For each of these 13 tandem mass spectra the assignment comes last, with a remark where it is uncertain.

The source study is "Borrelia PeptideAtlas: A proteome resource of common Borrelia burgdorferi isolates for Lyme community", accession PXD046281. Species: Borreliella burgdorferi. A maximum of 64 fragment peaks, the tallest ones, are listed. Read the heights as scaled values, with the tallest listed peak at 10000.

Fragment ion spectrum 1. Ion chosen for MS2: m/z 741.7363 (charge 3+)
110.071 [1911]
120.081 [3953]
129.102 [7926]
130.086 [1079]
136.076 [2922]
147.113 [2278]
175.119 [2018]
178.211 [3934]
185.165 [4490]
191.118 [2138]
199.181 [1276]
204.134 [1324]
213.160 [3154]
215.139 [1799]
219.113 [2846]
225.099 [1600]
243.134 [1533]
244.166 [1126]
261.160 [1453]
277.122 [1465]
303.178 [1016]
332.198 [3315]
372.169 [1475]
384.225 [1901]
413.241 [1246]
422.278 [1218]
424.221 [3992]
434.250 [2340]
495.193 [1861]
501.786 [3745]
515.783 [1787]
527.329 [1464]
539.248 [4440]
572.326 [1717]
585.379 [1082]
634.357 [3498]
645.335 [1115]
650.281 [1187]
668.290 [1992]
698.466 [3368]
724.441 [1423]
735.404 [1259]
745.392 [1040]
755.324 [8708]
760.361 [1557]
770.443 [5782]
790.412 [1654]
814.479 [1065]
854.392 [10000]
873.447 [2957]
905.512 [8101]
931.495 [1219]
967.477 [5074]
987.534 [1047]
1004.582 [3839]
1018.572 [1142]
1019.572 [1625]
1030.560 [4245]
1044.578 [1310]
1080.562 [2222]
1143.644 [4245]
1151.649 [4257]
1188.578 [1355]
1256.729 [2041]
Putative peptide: VLSVKENPYLLIVSEN(deam)GYGK
Certainty: very strong
Peak annotations: {"y1-H2O": 129.102, "y1-NH3": 130.086, "Imm-Y": 136.076, "y1": 147.113, "a2": 185.165, "y2": 204.134, "b2": 213.160, "y4": 424.221, "b8++": 434.250, "b9++": 515.783, "y5": 539.248, "b10++": 572.326, "y6-H2O": 650.281, "y6": 668.290, "y7": 755.324, "b7": 770.443, "y8": 854.392, "y9": 967.477, "b9": 1030.560, "y10": 1080.562, "b10": 1143.644, "b11": 1256.729}

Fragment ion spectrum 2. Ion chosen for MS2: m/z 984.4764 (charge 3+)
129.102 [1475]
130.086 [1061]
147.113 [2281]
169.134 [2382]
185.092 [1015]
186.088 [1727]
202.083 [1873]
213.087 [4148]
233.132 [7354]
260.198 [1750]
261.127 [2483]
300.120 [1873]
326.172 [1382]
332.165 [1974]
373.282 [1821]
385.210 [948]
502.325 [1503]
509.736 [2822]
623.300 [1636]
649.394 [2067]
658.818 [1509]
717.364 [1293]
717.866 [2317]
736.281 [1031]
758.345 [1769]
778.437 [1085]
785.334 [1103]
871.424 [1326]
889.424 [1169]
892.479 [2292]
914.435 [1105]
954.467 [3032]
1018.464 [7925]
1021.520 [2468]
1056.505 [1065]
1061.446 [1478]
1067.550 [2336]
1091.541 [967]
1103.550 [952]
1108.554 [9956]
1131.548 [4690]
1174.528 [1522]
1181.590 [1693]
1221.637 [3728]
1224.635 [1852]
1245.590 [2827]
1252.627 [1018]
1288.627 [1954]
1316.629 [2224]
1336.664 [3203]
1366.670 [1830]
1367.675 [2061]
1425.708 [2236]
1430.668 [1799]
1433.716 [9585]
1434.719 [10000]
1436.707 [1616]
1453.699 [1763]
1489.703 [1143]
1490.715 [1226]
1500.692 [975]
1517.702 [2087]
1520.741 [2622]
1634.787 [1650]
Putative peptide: M(ox)IANGRETEINANSPDISENEFELLK picked at isotope +1
Certainty: very strong
Peak annotations: {"y1-H2O": 129.102, "y1-NH3": 130.086, "y1": 147.113, "internal SP": 185.092, "internal AN": 186.088, "internal NS": 202.083, "internal PD": 213.087, "a2": 233.132, "y2": 260.198, "b2": 261.127, "internal SPD": 300.120, "internal PDI": 326.172, "b3": 332.165, "y3": 373.282, "y4": 502.325, "b9++": 509.736, "b11++": 623.300, "y5": 649.394, "b12++": 658.818, "y12++": 717.364, "y12++ isotope": 717.866, "y6": 778.437, "b8": 889.424, "y7": 892.479, "b9-CH4SO": 954.467, "b9": 1018.464, "y8": 1021.520, "b10-CH4SO": 1067.550, "a10": 1103.550, "y9": 1108.554, "b10": 1131.548, "b11-CH4SO": 1181.590, "y10": 1221.637, "b11": 1245.590, "b12-CH4SO": 1252.627, "a12": 1288.627, "b12": 1316.629, "y11": 1336.664, "b13-CH4SO": 1366.670, "b13-CH4SO isotope": 1367.675, "b13": 1430.668, "y12": 1433.716, "y12 isotope": 1434.719, "b14-CH4SO": 1453.699, "a14": 1489.703, "a14 isotope": 1490.715, "b14": 1517.702, "y13": 1520.741, "y14": 1634.787}

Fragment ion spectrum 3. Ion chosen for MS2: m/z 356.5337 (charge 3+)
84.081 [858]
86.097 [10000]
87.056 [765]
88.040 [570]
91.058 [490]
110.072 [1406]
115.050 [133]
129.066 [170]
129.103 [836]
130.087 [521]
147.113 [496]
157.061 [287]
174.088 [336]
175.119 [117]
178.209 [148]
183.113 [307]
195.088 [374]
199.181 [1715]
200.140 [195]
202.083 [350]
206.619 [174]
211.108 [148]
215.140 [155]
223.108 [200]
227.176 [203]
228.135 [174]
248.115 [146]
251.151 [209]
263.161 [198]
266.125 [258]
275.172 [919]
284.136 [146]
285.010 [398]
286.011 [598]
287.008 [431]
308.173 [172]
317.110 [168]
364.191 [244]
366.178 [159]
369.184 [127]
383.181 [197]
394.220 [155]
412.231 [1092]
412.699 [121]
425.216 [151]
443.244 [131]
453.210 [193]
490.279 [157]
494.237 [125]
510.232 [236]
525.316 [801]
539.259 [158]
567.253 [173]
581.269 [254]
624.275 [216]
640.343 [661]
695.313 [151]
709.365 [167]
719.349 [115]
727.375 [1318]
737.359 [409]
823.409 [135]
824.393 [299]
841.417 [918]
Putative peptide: IINSN(deam)LHGAK
Certainty: very strong
Peak annotations: {"Imm-K-NH3": 84.081, "Imm-L/I": 86.097, "Imm-N": 87.056, "Imm-H": 110.072, "internal GA": 129.066, "y1-H2O": 129.103, "y1-NH3": 130.087, "y1": 147.113, "internal NS-CO": 174.088, "internal HG": 195.088, "a2": 199.181, "y2-H2O": 200.140, "internal NS": 202.083, "y4++": 206.619, "b2": 227.176, "internal IN": 228.135, "internal LH": 251.151, "y5++": 263.161, "internal HGA": 266.125, "y3": 275.172, "internal LHG": 308.173, "internal NSN(deam)": 317.110, "y7++": 364.191, "internal N(deam)LH": 366.178, "y4-H2O": 394.220, "y4": 412.231, "y8-NH3++": 412.699, "internal SN(deam)LH": 453.210, "y5": 525.316, "y6": 640.343, "y7-H2O": 709.365, "y7": 727.375, "y8-H2O": 823.409, "y8-NH3": 824.393, "y8": 841.417}

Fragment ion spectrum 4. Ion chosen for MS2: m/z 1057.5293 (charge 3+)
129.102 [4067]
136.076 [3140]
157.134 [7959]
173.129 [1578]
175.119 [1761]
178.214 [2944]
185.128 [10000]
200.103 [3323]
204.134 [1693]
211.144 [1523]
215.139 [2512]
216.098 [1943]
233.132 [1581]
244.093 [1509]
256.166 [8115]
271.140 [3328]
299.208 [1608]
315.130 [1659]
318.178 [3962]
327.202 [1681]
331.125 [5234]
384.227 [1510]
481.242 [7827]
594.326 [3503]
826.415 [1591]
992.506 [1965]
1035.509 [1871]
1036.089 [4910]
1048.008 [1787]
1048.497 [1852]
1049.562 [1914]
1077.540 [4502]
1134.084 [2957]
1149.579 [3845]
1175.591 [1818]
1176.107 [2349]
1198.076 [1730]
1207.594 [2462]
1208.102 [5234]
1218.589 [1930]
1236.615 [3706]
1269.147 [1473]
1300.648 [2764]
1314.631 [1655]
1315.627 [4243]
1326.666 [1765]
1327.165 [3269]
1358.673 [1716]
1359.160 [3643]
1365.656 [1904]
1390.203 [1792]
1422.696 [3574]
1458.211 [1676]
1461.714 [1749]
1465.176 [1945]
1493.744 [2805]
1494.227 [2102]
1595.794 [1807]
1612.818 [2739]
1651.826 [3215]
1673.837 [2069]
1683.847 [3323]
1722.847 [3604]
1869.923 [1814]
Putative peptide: AIAAGADSVM(ox)IGNLFAGTKESPSEEIIYNGK picked at isotope +1
Certainty: very strong
Peak annotations: {"y1-H2O": 129.102, "Imm-Y": 136.076, "a2": 157.134, "b2": 185.128, "internal AAG": 200.103, "y2": 204.134, "internal GAD": 244.093, "b3": 256.166, "internal AAGA": 271.140, "a4": 299.208, "internal AGAD": 315.130, "y3": 318.178, "b4": 327.202, "internal GADS": 331.125, "b5": 384.227, "y4": 481.242, "y5": 594.326, "y15++": 826.415, "y9-NH3": 1035.509, "y20++": 1077.540, "y21++": 1134.084, "y10": 1149.579, "y22-CH4SO++": 1175.591, "y22-CH4SO++ isotope": 1176.107, "y22++": 1207.594, "y22++ isotope": 1208.102, "y11-H2O": 1218.589, "y11": 1236.615, "b14": 1300.648, "y12": 1365.656, "y13": 1493.744, "b18-CH4SO": 1612.818, "y15": 1651.826, "y16": 1722.847, "y17": 1869.923}

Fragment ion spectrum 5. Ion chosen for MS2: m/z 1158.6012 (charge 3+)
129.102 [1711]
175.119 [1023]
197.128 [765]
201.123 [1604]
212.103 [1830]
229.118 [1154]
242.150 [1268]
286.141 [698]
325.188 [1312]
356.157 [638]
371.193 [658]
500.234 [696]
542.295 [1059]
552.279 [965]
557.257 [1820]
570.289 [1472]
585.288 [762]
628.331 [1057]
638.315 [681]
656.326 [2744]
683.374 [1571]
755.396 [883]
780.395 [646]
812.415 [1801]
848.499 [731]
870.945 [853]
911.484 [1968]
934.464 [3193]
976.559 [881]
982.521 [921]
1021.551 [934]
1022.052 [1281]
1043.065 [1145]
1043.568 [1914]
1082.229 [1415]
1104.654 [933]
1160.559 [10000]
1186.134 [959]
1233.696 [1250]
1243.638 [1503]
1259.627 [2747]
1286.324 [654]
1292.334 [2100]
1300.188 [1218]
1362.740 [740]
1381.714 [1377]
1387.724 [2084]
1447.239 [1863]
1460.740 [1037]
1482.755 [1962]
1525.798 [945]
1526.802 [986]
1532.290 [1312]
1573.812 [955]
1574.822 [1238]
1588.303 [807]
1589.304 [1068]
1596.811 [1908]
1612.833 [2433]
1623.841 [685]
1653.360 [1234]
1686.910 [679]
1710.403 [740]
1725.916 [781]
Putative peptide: not identified

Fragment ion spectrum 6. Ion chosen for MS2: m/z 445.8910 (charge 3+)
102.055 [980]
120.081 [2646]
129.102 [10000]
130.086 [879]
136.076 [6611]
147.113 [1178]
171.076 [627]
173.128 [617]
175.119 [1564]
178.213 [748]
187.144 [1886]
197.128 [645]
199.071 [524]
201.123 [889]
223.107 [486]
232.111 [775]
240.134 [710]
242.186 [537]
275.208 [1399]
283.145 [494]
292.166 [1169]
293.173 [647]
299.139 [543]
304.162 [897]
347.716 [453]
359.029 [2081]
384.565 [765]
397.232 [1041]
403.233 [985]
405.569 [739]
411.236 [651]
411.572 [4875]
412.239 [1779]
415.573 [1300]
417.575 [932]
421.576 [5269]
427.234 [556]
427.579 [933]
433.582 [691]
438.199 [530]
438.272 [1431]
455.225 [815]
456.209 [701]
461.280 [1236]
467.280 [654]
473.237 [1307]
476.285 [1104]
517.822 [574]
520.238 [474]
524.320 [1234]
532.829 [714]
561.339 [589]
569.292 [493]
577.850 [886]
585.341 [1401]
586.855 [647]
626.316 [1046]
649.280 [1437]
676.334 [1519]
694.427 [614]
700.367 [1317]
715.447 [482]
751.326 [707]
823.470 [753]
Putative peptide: KQESYN(deam)FYKK
Certainty: very strong
Peak annotations: {"Imm-E": 102.055, "b2-H2O++": 120.081, "y1-H2O": 129.102, "y1-NH3": 130.086, "Imm-Y": 136.076, "y1": 147.113, "b2-NH3": 240.134, "y2": 275.208, "y4++": 293.173, "y3": 438.272, "b4-H2O": 455.225, "b4-NH3": 456.209, "b4": 473.237, "y4": 585.341, "y5": 700.367, "b6": 751.326}

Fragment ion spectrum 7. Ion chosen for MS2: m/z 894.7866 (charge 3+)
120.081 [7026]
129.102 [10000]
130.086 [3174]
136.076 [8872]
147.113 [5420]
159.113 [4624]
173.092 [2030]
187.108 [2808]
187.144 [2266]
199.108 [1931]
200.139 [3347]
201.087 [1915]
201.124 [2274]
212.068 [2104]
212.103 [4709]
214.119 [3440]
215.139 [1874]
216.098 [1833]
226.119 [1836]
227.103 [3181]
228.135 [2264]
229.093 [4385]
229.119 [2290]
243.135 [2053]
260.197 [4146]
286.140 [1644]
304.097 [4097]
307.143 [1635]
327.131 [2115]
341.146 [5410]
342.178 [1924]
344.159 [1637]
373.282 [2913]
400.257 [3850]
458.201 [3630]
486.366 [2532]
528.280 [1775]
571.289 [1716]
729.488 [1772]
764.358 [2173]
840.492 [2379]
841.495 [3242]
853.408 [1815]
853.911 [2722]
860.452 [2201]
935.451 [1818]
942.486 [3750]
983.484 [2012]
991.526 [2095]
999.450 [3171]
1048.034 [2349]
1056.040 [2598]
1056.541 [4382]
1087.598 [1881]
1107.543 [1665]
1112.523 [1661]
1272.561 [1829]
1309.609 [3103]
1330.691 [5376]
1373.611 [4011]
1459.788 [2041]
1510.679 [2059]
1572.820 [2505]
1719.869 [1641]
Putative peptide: no confident match

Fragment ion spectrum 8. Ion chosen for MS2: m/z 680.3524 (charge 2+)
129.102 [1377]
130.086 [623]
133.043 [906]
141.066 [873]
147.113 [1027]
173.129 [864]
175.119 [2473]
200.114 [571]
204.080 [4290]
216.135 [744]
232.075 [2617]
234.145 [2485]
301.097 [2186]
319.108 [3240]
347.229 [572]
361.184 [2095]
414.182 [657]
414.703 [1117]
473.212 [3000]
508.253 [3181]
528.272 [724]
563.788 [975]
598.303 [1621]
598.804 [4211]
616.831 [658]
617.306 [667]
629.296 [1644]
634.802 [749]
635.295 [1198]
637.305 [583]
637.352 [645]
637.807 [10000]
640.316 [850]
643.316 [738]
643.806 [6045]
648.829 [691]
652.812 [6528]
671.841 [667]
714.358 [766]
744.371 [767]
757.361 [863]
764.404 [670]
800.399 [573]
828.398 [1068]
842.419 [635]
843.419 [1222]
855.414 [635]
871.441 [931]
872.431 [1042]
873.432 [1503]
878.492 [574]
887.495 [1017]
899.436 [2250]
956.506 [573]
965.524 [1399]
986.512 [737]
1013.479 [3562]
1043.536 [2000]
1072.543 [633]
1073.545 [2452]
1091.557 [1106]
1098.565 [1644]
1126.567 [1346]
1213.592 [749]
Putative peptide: SRNN(deam)GINAANLSK
Certainty: strong
Other contenders: SRN(deam)NGINAANLSK - very weak
The doubt is over which residue is modified.
Peak annotations under the best match: {"y1-H2O": 129.102, "y1-NH3": 130.086, "y1": 147.113, "y2-H2O": 216.135, "y2": 234.145, "y3": 347.229, "b8++": 414.703, "b4": 473.212, "b11++": 563.788, "b6": 643.316, "prec-NH3++": 671.841, "b7": 757.361, "a8": 800.399, "b8": 828.398, "a9": 871.441, "y9": 887.495, "b9": 899.436, "b10": 1013.479, "y11-H2O": 1098.565, "b11": 1126.567, "b12": 1213.592}

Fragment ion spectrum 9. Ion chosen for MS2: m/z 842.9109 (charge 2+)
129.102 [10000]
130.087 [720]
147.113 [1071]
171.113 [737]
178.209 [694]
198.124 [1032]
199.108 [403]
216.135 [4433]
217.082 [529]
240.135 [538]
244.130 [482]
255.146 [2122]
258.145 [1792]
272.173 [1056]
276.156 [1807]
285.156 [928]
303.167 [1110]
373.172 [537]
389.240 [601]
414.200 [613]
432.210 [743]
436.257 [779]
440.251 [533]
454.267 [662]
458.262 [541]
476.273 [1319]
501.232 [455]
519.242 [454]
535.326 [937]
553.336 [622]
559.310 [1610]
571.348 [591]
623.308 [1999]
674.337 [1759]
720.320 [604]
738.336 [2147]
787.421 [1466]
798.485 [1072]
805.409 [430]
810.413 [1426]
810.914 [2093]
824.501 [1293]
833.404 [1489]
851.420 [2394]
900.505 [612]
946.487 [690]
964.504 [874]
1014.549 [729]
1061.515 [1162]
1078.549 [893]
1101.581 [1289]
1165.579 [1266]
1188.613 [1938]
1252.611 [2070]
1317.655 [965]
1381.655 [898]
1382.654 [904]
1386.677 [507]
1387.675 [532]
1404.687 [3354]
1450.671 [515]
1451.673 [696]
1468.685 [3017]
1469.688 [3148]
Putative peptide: SKSESSNLLDM(ox)SIEK picked at isotope +1
Certainty: very strong
Peak annotations: {"y1-H2O": 129.102, "y1-NH3": 130.087, "y1": 147.113, "b2-H2O": 198.124, "b2-NH3": 199.108, "b2": 216.135, "internal SE": 217.082, "y2-H2O": 258.145, "y2": 276.156, "b3-H2O": 285.156, "b3": 303.167, "y3": 389.240, "b4-H2O": 414.200, "b4": 432.210, "y4-H2O": 458.262, "y4": 476.273, "b5-H2O": 501.232, "b5": 519.242, "y5-CH4SO": 559.310, "y5": 623.308, "y6-CH4SO": 674.337, "b7": 720.320, "y6": 738.336, "y7-CH4SO": 787.421, "a8": 805.409, "prec-CH4SO++": 810.413, "prec-CH4SO++ isotope": 810.914, "b8": 833.404, "y7": 851.420, "y8-CH4SO": 900.505, "b9": 946.487, "y8": 964.504, "y9-CH4SO": 1014.549, "b10": 1061.515, "y9": 1078.549, "y10-CH4SO": 1101.581, "y10": 1165.579, "y11-CH4SO": 1188.613, "y11": 1252.611, "y12-CH4SO": 1317.655, "y12": 1381.655, "y12 isotope": 1382.654, "y13-CH4SO": 1404.687, "y13-H2O": 1450.671, "y13-NH3": 1451.673, "y13": 1468.685, "y13 isotope": 1469.688}

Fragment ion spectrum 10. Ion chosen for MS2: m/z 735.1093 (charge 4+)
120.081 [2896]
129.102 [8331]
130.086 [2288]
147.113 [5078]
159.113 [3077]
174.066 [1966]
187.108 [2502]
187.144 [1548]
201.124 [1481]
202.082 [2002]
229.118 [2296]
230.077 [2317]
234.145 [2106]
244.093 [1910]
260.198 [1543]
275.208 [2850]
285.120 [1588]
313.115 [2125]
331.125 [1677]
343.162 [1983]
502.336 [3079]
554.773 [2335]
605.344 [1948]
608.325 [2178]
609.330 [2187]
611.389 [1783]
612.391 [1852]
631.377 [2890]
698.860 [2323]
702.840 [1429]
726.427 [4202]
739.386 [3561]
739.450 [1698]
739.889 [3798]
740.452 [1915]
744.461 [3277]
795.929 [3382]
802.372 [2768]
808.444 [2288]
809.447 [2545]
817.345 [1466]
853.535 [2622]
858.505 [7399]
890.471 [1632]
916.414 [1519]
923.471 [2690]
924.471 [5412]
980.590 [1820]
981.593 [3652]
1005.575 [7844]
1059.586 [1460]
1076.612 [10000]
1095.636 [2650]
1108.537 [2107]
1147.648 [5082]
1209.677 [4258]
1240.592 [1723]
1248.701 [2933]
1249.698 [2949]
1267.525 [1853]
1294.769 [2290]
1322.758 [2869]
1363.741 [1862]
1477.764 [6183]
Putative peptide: VSSKNDGNNENSTLNN(deam)TAAFNLENIKK
Certainty: moderate
Other contenders: VSSKNDGNNENSTLN(deam)NTAAFNLENIKK - very weak
The doubt is over which residue is modified.
Peak annotations under the best match: {"Imm-F": 120.081, "y1-H2O": 129.102, "y1-NH3": 130.086, "y1": 147.113, "a2": 159.113, "b2": 187.108, "internal NS": 202.082, "internal ND": 230.077, "internal NE": 244.093, "y2": 275.208, "internal ENS-H2O": 313.115, "internal ENS": 331.125, "internal LNN(deam)": 343.162, "y4": 502.336, "y5": 631.377, "y13++": 739.386, "y13++ isotope": 739.889, "y6": 744.461, "y14++": 795.929, "b8": 802.372, "y7": 858.505, "b9": 916.414, "y8": 1005.575, "y9-NH3": 1059.586, "y9": 1076.612, "y10": 1147.648, "y11": 1248.701, "y11 isotope": 1249.698, "y13": 1477.764}

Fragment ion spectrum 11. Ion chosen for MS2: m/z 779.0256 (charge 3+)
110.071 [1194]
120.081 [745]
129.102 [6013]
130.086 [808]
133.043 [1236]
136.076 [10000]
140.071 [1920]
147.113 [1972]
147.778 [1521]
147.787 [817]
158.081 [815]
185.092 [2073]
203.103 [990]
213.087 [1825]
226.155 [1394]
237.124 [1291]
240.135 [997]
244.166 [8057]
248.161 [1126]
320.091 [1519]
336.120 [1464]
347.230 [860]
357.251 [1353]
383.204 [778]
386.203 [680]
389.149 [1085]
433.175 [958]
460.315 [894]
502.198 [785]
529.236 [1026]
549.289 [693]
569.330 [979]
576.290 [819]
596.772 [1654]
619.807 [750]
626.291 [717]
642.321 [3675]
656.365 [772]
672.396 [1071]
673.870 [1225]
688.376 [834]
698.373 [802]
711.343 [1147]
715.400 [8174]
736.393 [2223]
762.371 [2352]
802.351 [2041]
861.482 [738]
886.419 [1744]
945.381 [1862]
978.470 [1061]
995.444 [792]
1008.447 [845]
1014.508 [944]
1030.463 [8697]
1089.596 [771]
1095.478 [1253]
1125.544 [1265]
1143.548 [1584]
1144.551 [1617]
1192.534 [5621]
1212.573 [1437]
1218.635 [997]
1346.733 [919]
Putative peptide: unassigned

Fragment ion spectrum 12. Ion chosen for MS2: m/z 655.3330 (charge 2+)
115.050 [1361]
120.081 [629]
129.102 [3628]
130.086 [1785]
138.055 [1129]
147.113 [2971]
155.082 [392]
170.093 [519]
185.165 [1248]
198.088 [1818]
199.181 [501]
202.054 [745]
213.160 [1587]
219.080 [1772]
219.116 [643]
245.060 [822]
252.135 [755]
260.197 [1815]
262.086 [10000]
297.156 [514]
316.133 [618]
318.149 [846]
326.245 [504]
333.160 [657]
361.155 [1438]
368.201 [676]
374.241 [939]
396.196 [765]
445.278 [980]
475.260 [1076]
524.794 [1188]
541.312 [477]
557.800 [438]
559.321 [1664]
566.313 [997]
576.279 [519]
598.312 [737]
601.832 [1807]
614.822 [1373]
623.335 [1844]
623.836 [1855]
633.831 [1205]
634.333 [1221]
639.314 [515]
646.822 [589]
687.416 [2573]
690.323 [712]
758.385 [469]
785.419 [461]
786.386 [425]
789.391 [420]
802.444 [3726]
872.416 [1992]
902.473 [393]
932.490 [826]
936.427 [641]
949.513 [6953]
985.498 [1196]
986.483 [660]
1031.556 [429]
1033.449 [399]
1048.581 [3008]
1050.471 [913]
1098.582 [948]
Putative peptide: (ac)-AM(ox)VFDKNANIK picked at isotope +1
Certainty: strong
Peak annotations: {"Imm-F": 120.081, "y1-H2O": 129.102, "y1-NH3": 130.086, "y1": 147.113, "y2": 260.197, "y3": 374.241, "y4": 445.278, "y8++": 475.260, "y9++": 524.794, "y5": 559.321, "y10-CH4SO++": 566.313, "y10++": 598.312, "y6": 687.416, "y7-NH3": 785.419, "y7": 802.444, "y8-NH3": 932.490, "y8": 949.513, "y9-NH3": 1031.556, "y9": 1048.581}

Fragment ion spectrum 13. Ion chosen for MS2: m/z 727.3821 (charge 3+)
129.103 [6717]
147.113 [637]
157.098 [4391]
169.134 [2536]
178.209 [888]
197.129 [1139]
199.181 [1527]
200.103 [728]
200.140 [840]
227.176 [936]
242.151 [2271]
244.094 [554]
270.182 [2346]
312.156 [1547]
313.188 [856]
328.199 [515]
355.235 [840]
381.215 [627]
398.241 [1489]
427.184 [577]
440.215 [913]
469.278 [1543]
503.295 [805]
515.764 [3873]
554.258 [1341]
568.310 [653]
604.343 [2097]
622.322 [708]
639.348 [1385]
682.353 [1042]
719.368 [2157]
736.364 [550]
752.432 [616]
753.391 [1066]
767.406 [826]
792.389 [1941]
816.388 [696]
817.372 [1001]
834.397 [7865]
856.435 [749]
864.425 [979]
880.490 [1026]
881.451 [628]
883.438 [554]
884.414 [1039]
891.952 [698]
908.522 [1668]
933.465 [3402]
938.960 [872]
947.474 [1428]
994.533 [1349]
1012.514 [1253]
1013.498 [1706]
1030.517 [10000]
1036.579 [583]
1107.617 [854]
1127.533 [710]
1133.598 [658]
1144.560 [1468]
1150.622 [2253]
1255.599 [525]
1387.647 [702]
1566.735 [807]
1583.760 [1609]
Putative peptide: (ac)-LLQ(deam)AKPVDQNPVDDTNNKK
Certainty: strong
Peak annotations: {"y1-H2O": 129.103, "y1": 147.113, "internal PV-CO": 169.134, "internal PV": 197.129, "internal AK": 200.140, "internal DQ": 244.094, "internal PVD": 312.156, "internal PVDD": 427.184, "internal PVDQ": 440.215, "y4": 503.295, "y9++": 515.764, "internal PVDQN": 554.258, "y5": 604.343, "y6": 719.368, "y14++": 792.389, "y7-H2O": 816.388, "y7-NH3": 817.372, "y7": 834.397, "y15++": 856.435, "y16-NH3++": 883.438, "y16++": 891.952, "y8": 933.465, "y17-H2O++": 947.474, "y9-H2O": 1012.514, "y9-NH3": 1013.498, "y9": 1030.517, "b9": 1036.579, "y10-NH3": 1127.533, "b10-NH3": 1133.598, "y10": 1144.560, "b10": 1150.622, "y11-NH3": 1255.599, "y12": 1387.647, "y14-NH3": 1566.735, "y14": 1583.760}